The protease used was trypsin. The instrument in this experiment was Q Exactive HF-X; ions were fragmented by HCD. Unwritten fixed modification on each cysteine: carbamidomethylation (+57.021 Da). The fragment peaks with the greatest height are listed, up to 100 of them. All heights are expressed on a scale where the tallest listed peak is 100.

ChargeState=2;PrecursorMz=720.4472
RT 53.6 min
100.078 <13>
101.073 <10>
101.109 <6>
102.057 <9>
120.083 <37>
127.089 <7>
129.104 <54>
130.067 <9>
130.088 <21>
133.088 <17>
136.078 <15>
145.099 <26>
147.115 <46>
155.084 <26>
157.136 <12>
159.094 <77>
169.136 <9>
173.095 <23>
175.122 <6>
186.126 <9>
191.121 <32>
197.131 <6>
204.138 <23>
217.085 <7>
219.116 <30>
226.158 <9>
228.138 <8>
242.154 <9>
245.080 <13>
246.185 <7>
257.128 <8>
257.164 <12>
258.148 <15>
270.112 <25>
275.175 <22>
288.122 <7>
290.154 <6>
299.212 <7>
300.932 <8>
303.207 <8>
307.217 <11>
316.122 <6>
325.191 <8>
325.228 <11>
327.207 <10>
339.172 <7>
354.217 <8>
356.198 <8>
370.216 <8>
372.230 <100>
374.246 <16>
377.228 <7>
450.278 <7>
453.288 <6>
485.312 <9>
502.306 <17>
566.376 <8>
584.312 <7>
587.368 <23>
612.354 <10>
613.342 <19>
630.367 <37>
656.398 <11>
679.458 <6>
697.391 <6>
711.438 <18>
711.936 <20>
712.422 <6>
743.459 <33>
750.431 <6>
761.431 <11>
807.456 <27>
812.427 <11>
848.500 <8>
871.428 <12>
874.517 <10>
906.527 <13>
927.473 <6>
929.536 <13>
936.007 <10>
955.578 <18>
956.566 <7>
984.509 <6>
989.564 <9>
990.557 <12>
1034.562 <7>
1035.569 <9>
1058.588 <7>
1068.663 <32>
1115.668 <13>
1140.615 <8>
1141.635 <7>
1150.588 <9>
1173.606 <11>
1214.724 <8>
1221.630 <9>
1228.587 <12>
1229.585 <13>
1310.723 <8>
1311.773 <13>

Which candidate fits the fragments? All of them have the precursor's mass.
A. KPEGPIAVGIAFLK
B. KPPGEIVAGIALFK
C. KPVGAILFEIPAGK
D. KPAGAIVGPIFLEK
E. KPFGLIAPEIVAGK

C, peptide KPVGAILFEIPAGK.

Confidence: 99%
Ions assigned:
147.115	y1
204.138	y2
275.175	y3
372.230	y4
485.312	y5
761.431	y7
874.517	y8
1115.668	y11
1214.724	y12
656.398	y13^2+
226.158	b2
325.228	b3
453.288	b5
566.376	b6
679.458	b7
955.578	b9
1068.663	b10
129.104	y1-18
130.088	y1-17
186.126	y2-18
257.164	y3-18
258.148	y3-17
354.217	y4-18
307.217	b3-18
101.109	a1
711.438	p-18^2+
711.936	p-17^2+
228.138	int. VGA
242.154	int. GAI
325.191	int. PVGA
102.057	imm. E
120.083	imm. F